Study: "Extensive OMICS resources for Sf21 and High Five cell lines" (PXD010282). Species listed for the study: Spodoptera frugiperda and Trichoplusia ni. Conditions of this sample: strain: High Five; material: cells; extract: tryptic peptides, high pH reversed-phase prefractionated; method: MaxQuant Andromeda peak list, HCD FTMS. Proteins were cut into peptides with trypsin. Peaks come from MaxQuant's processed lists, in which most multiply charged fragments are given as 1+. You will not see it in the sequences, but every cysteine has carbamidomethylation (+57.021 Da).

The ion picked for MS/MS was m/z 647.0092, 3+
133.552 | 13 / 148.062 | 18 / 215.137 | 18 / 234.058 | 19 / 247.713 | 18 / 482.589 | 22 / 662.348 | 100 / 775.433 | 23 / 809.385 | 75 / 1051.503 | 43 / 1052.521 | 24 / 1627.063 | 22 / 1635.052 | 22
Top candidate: HATLEEQIEILTAVESR - very likely, 90%
PTMs: none; Elemental formula: C83H139N23O30; Monoisotopic mass: 1938.0058 Da; Mass error: -0.0 ppm; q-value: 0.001; Taxon: Trichoplusia ni; Stretches of unproven order: H1-Q7, I8-E9, T12-R17
Annotated peaks: 662.348 [y6], 775.433 [y7], 809.385 [b7], 1051.503 [b9], 215.137 [int(TL)]